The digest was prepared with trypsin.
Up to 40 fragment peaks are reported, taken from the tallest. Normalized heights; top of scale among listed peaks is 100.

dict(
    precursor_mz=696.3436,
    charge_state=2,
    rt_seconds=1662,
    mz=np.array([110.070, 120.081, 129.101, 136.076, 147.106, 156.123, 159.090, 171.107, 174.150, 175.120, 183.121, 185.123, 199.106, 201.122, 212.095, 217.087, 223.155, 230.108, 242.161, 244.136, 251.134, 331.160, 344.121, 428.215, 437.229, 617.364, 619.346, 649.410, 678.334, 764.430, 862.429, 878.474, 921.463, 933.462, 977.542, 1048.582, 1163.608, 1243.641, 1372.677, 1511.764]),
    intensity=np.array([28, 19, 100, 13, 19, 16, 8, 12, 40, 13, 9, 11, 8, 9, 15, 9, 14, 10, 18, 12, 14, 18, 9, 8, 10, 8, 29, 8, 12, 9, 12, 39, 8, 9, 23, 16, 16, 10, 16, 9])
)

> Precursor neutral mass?
Result 1390.673 Da; calc: (m/z − 1.00728) × 2.

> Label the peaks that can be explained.
136.076 immonium Y | 175.120 y_1 | 344.121 b_3 | 428.215 int. VNDV | 649.410 y_5 | 764.430 y_6 | 878.474 y_7 | 977.542 y_8 | 1048.582 y_9 | 1163.608 y_10

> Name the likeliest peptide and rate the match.
NNDAVNDVIYVR 0.90

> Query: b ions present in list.
b3.